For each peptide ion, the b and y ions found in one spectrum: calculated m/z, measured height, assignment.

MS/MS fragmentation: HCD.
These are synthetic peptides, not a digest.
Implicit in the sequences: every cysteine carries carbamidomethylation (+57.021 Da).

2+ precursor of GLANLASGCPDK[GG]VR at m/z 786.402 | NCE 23
171.113[50] <b2>
175.119[110] <y1>
242.150[50] <b3>
274.187[70] <y2>
356.193[150] <b4>
469.277[250] <b5>
516.325[60] <y3>
516.748[10] <y8(2+)>
540.314[180] <b6>
552.267[40] <y9(2+)>
608.809[70] <y10(2+)>
627.346[120] <b7>
665.830[260] <y11(2+)>
684.367[40] <b8>
701.349[270] <y12(2+)>
728.405[530] <y5>
757.891[50] <y13(2+)>
844.398[130] <b9>
888.436[170] <y6>
945.457[520] <y7>
1032.489[970] <y8>
1056.478[30] <b11>
1103.526[1000] <y9>
1216.610[160] <y10>
1298.616[40] <b12>
1330.653[40] <y11>
1397.684[70] <b13>

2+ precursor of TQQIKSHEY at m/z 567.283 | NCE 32
182.081[130] <y1>
230.114[1000] <b2>
311.124[50] <y2>
358.172[450] <b3>
412.225[170] <b7(2+)>
448.183[260] <y3>
452.730[80] <y7(2+)>
471.256[100] <b4>
476.746[360] <b8(2+)>
516.759[100] <y8(2+)>
535.215[350] <y4>
663.310[590] <y5>
686.383[60] <b6>
776.394[460] <y6>
823.442[150] <b7>
904.452[590] <y7>
952.485[20] <b8>

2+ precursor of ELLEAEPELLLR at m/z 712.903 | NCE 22
175.119[60] <y1>
243.134[650] <b2>
288.203[80] <y2>
356.218[230] <b3>
370.737[30] <y6(2+)>
401.287[70] <y3>
485.261[200] <b4>
514.371[30] <y4>
535.298[40] <y9(2+)>
556.298[170] <b5>
591.840[310] <y10(2+)>
643.414[20] <y5>
648.382[20] <y11(2+)>
685.340[240] <b6>
740.466[1000] <y6>
869.509[330] <y7>
940.546[420] <y8>
1069.589[280] <y9>
1137.604[10] <b10>
1182.673[110] <y10>

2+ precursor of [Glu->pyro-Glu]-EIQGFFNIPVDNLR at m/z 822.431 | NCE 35
175.119[70] <y1>
225.123[30] <b2>
288.203[20] <y2>
353.182[360] <b3>
402.246[170] <y3>
410.203[700] <b4>
517.273[50] <y4>
557.272[160] <b5>
616.341[20] <y5>
704.340[30] <b6>
713.394[1000] <y6>
826.478[120] <y7>
931.467[60] <b8>
940.521[200] <y8>
1087.589[270] <y9>
1234.658[30] <y10>
1291.679[50] <y11>

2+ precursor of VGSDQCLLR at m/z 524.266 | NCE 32
157.097[300] <b2>
175.119[260] <y1>
244.129[70] <b3>
288.203[200] <y2>
345.192[50] <y5(2+)>
359.156[60] <b4>
401.287[160] <y3>
402.705[40] <y6(2+)>
446.221[50] <y7(2+)>
474.732[40] <y8(2+)>
487.215[10] <b5>
561.318[380] <y4>
689.376[380] <y5>
804.403[260] <y6>
873.413[20] <b8>
891.435[400] <y7>
948.457[1000] <y8>

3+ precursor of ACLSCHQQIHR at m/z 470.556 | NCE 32
175.119[440] <y1>
232.075[490] <b2>
312.178[320] <y2>
341.193[20] <y5(2+)>
409.723[460] <y6(2+)>
425.262[220] <y3>
489.738[390] <y7(2+)>
533.254[1000] <y8(2+)>
553.320[350] <y4>
589.796[990] <y9(2+)>
669.811[220] <y10(2+)>
681.379[570] <y5>
818.438[320] <y6>
978.469[90] <y7>
1065.501[110] <y8>

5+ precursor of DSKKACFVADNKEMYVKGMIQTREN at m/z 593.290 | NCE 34
133.061[1000] <y1>
203.066[130] <b2>
331.161[30] <b3>
380.701[20] <y6(2+)>
418.204[60] <y3>
419.200[120] <b7(2+)>
446.221[50] <y7(2+)>
468.734[120] <b8(2+)>
498.573[30] <b13(3+)>
504.253[130] <b9(2+)>
519.252[370] <y4>
538.779[250] <y9(2+)>
542.253[30] <b14(3+)>
561.766[240] <b10(2+)>
576.292[30] <y14(3+)>
588.314[160] <y10(2+)>
614.306[70] <y15(3+)>
618.788[20] <b11(2+)>
647.311[530] <y5>
669.845[120] <y11(2+)>
676.328[110] <y17(3+)>
682.835[50] <b12(2+)>
690.324[60] <b6>
709.350[50] <y18(3+)>
735.366[210] <y12(2+)>
758.373[30] <y19(3+)>
760.395[180] <y6>
799.887[150] <y13(2+)>
837.392[80] <b7>
891.435[60] <y7>
894.408[40] <b15(2+)>
936.461[40] <b8>
948.457[300] <y8>
1036.501[30] <b18(2+)>
1076.552[100] <y9>
1175.620[30] <y10>

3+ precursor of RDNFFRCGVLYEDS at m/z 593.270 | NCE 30
106.050[300] <y1>
221.077[330] <y2>
272.135[40] <b2>
350.119[40] <y3>
386.178[10] <b3>
418.712[30] <b6(2+)>
498.727[10] <b7(2+)>
513.183[20] <y4>
527.238[50] <b8(2+)>
576.772[420] <b9(2+)>
633.314[1000] <b10(2+)>
714.846[740] <b11(2+)>
779.367[880] <b12(2+)>
836.880[670] <b13(2+)>